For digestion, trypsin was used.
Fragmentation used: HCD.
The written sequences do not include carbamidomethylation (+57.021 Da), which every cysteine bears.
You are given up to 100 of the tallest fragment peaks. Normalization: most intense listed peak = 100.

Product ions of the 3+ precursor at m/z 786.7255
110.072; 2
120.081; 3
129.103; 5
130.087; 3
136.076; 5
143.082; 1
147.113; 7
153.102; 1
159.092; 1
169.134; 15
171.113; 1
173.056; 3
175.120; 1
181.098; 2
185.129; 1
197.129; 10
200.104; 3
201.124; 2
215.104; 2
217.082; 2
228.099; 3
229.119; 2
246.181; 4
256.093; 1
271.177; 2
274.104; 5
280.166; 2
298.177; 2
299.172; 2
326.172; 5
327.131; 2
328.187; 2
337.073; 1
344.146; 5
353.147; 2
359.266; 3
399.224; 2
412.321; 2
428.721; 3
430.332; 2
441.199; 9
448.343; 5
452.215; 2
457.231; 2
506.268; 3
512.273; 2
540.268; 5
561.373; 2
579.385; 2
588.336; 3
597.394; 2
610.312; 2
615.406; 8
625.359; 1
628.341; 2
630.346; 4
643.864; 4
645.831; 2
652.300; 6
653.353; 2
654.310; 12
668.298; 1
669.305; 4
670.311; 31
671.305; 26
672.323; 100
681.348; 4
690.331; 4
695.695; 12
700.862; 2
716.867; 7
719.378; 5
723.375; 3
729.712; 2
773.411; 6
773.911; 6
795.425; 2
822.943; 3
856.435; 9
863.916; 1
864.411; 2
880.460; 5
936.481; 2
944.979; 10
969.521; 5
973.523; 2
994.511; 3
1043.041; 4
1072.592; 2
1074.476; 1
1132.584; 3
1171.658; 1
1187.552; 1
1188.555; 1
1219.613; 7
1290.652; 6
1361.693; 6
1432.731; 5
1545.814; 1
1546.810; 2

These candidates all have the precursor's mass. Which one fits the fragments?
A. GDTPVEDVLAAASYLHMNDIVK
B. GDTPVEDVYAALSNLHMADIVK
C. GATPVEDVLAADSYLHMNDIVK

Candidate A, GDTPVEDVLAAASYLHMNDIVK. Matched b and y fragment ions: 26 for A, 12 for B and 12 for C.

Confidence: 0.99
Fragment matches: imm(H) = 110.072; y1-H2O = 129.103; y1-NH3 = 130.087; imm(Y) = 136.076; y1 = 147.113; b2 = 173.056; y2 = 246.181; b3-H2O = 256.093; b3 = 274.104; TPV-H2O internal = 280.166; TPV internal = 298.177; PVE internal = 326.172; DVL internal = 328.187; VED internal = 344.146; b4-H2O = 353.147; y3 = 359.266; DVLA internal = 399.224; y7++ = 428.721; PVED internal = 441.199; b5-H2O = 452.215; EDVL internal = 457.231; PVEDV internal = 540.268; y5 = 588.336; y10++ = 610.312; y11++ = 645.831; PVEDVL internal = 653.353; y12++ = 681.348; y19+++ = 695.695; y13++ = 716.867; y6 = 719.378; y14++ = 773.411; y14++ 13C = 773.911; y15++ = 822.943; y7 = 856.435; y16++ = 880.460; y17++ = 944.979; y8 = 969.521; y18++ = 994.511; y19++ = 1043.041; y9 = 1132.584; y10 = 1219.613; y11 = 1290.652; y12 = 1361.693; y13 = 1432.731; y14 = 1545.814; y14 13C = 1546.810